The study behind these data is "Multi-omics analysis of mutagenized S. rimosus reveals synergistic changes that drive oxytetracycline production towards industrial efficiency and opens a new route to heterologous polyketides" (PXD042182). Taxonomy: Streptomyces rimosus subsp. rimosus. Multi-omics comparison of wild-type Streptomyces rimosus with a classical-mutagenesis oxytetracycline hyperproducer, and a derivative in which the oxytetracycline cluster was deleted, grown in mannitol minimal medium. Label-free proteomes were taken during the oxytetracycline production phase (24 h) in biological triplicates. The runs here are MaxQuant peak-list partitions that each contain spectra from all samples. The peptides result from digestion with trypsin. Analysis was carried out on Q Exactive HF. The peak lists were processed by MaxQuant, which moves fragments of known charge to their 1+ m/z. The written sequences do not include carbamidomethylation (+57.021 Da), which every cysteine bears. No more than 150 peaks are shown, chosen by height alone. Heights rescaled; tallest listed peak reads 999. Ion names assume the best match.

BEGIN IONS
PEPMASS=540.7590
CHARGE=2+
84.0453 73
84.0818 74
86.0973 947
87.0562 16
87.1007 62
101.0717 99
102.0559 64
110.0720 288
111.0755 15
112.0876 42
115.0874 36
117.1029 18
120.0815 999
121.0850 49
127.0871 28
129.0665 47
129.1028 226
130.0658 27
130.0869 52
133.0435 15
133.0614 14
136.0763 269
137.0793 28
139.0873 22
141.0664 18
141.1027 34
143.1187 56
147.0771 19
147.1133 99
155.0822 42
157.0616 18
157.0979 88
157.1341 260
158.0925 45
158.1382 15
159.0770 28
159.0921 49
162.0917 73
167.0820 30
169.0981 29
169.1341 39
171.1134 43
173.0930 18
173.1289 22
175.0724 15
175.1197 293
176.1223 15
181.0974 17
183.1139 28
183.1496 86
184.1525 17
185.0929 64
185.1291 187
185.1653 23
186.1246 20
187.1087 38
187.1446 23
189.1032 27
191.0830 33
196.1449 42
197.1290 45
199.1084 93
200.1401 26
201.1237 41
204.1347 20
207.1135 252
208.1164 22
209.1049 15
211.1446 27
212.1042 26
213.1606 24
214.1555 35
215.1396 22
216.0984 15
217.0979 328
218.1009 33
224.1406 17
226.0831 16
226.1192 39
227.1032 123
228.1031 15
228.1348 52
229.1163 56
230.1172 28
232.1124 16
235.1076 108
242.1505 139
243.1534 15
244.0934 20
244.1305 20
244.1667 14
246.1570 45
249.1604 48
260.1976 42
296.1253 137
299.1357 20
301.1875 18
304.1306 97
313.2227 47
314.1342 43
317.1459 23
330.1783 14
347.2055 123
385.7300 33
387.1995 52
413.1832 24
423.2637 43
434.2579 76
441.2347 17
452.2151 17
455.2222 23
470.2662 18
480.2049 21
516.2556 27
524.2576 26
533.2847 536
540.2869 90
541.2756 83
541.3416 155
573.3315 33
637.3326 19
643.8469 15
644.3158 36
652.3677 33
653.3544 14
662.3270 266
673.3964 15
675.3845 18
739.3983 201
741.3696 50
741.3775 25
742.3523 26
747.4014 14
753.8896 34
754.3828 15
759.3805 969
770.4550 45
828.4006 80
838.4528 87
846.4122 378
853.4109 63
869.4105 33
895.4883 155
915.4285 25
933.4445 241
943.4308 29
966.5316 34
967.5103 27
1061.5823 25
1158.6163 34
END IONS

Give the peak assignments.
  175.12 y(1)
  246.16 y(2)
  347.21 y(3)
  533.28 y(4)
  662.33 y(5)
  759.38 y(6)
  846.41 y(7)
  933.44 y(8)
  235.11 b(2)
  158.09 y(1)-NH3
  330.18 y(3)-NH3
  516.26 y(4)-NH3
  644.32 y(5)-H2O
  741.37 y(6)-H2O
  742.35 y(6)-NH3
  828.40 y(7)-H2O
  915.43 y(8)-H2O
  217.10 b(2)-H2O
  304.13 b(3)-H2O
  207.11 a(2)
  147.08 internal SS-CO
  155.08 internal TA-H2O
  157.06 internal SS-H2O
  157.10 internal SP-CO
  167.08 internal SP-H2O
  173.09 internal TA
  175.07 internal SS
  185.09 internal SP
  199.11 internal PE-CO
  227.10 internal PE
  296.13 internal SPE-H2O
  314.13 internal SPE
  413.18 internal PEW
  84.05 imm E-H2O
  102.06 imm E
  112.09 imm R-NH3
  120.08 imm F
  159.09 imm W
  121.09 imm F isotope
  176.12 y(1) isotope
  208.12 a(2) isotope
  218.10 b(2)-H2O isotope

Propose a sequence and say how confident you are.
1) FSSPEWTAR (confidence 99%)

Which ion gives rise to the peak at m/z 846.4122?
m/z 846.4122 = y(7); the last 7 residues (SPEWTAR), charge 1+.

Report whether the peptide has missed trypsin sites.
Zero missed sites.

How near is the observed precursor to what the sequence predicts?
-0.1 ppm, based on a calculated m/z of 540.7591.